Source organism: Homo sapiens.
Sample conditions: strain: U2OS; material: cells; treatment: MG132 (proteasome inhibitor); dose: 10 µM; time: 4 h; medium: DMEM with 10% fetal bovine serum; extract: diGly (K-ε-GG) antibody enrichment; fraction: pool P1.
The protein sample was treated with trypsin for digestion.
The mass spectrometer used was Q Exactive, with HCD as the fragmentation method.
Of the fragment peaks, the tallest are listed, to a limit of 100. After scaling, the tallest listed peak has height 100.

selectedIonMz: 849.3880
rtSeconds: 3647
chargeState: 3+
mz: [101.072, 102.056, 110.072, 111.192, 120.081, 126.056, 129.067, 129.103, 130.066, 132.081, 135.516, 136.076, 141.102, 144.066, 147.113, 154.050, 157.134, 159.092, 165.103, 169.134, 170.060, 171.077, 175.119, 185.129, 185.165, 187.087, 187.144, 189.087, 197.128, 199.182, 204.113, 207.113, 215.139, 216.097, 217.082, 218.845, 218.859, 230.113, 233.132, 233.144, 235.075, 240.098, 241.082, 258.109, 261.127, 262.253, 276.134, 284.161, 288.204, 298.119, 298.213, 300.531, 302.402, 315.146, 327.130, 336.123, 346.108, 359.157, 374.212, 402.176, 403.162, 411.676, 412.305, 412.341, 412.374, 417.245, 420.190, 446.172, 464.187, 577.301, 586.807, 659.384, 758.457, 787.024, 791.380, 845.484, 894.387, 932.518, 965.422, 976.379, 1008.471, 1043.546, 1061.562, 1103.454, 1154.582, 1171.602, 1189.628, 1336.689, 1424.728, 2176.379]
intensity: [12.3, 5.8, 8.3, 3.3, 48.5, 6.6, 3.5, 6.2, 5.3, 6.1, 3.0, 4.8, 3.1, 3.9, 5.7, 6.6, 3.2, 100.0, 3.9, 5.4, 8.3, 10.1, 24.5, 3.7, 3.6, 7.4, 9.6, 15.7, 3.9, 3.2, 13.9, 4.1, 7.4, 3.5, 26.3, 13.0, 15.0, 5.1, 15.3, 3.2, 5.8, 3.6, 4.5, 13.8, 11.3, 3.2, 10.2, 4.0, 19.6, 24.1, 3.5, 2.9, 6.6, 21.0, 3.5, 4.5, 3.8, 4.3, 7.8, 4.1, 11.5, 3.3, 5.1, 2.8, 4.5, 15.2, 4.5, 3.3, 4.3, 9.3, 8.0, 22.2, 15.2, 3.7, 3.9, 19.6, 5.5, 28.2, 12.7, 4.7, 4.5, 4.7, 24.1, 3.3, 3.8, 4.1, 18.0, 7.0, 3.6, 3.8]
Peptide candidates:
- SEWQSM[Oxidation]TQESFQESSVK[GG]ELR (99%)
Modifications: oxidation on M6 and a diglycine remnant of ubiquitin on K17 | Precursor error: +1.2 ppm | Matched intensity: 58% | Bonds covered: 13 of 19 | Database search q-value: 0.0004 | From protein: SUN domain-containing protein 2 (SUN2, Q9UH99) | Taxon: Homo sapiens | Residues whose order the peaks leave open: S1-E2, S5-S10
Annotated peaks: {"159.092": "immonium W", "120.081": "immonium F", "932.518": "y7", "217.082": "b2", "175.119": "y1", "1061.562": "y8", "659.384": "y4", "315.146": "int. WQ", "845.484": "y6", "288.204": "y2", "1189.628": "y9", "189.087": "a2", "417.245": "y3", "758.457": "y5", "258.109": "int. QE", "101.072": "immonium Q", "403.162": "b3", "276.134": "int. FQ", "1336.689": "y10", "102.056": "immonium E", "235.075": "int. SM[Oxidation]", "230.113": "int. TQ", "976.379": "b8-H2O", "1043.546": "y8-H2O", "1008.471": "y16 2+", "336.123": "int. SM[Oxidation]T", "359.157": "int. TQE", "402.176": "int. WQS", "1171.602": "y9-H2O", "240.098": "int. QE-H2O", "216.097": "int. QS"}